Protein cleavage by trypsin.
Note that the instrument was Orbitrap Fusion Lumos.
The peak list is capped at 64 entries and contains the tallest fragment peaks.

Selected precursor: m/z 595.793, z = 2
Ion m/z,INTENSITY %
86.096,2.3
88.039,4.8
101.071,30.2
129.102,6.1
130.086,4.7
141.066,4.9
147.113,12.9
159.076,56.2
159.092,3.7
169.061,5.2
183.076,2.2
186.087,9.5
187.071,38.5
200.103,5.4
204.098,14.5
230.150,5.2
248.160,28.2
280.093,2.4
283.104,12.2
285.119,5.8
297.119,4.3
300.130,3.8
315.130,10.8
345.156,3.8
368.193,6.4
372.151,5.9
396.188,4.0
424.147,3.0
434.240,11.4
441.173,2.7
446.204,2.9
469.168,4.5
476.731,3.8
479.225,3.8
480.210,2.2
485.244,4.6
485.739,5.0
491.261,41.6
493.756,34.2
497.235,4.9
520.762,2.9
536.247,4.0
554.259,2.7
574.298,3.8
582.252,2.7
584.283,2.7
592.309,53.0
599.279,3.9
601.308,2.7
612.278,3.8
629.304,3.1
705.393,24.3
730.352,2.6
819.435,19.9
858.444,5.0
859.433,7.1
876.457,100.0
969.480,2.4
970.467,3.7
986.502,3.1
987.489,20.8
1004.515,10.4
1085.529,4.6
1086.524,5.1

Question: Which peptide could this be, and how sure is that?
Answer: DAQGNLTGWTK [0.99]

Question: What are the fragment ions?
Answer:
  147.113 y1 +K
  248.160 y2 +T
  434.240 y3 +W
  491.261 y4 +G
  592.309 y5 +T
  705.393 y6 +L
  819.435 y7 +N
  876.457 y8 +G
  1004.515 y9 +Q
  187.071 b2 +DA
  315.130 b3 +Q
  372.151 b4 +G
  599.279 b6 +NL
  129.102 y1-H2O
  130.086 y1-NH3
  230.150 y2-H2O
  574.298 y5-H2O
  858.444 y8-H2O
  859.433 y8-NH3
  986.502 y9-H2O
  987.489 y9-NH3
  493.756 y9-H2O 2+
  169.061 b2-H2O
  297.119 b3-H2O
  469.168 b5-NH3
  582.252 b6-NH3
  88.039 a1
  159.076 a2
  186.087 int(QG)
  200.103 int(AQ)
  300.130 int(QGN)
  345.156 int(TGW)
  446.204 int(TGWT)
  86.096 Imm-L/I
  101.071 Imm-Q
  159.092 Imm-W

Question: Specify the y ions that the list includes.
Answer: y1, y2, y3, y4, y5, y6, y7, y8 and y9.

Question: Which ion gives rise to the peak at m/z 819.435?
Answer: The ion y7 gives the peak at m/z 819.435; it corresponds to the last 7 residues (NLTGWTK), charge 1+.

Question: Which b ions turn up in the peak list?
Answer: b2, b3, b4 and b6.